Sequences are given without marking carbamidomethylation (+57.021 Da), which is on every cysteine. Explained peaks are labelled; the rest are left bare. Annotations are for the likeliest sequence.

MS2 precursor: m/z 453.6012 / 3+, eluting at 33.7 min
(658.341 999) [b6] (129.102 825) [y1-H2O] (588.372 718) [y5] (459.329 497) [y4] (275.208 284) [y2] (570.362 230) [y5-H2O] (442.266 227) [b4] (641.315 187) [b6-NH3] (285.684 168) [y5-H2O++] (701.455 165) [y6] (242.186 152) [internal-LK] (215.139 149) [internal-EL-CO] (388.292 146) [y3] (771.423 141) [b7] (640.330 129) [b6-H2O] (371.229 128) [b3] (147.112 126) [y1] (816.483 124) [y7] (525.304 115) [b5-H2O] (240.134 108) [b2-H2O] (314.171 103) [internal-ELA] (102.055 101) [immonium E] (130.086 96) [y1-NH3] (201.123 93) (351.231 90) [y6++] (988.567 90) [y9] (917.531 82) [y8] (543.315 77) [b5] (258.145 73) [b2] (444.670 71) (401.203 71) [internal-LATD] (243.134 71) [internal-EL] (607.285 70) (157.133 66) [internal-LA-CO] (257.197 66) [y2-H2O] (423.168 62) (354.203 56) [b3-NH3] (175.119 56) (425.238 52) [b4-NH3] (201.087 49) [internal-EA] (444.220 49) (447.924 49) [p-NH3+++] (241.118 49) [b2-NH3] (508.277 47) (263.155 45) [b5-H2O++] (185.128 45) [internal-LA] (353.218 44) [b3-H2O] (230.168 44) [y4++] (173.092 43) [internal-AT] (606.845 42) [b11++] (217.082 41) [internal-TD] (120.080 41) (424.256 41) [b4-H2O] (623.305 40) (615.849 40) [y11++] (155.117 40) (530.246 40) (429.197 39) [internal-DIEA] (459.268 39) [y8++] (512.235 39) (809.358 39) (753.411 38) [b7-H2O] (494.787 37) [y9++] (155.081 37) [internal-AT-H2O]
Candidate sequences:
1) KELATDIEALKK (prob. 0.99)
Modified residues: none
Elemental formula: C60H107N15O20
Calculated monoisotopic mass: 1357.7817 Da
Precursor error: +0.1 ppm
Intensity explained: 92%
Backbone bonds with an ion: 11 of 11
Protein match: Cyanobacterial aminoacyl-tRNA synthetase CAAD domain-containing protein (KIW84_030197, A0A9D4XMP0)
Residues: 191-202

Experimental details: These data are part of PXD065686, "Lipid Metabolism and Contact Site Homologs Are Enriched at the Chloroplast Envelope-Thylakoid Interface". Taxon: Lathyrus oleraceus. The sample: material: chloroplast membrane fraction; extract: sucrose gradient membrane fraction, in-gel tryptic digest. The peptides result from digestion with trypsin. Instrument | Orbitrap Eclipse.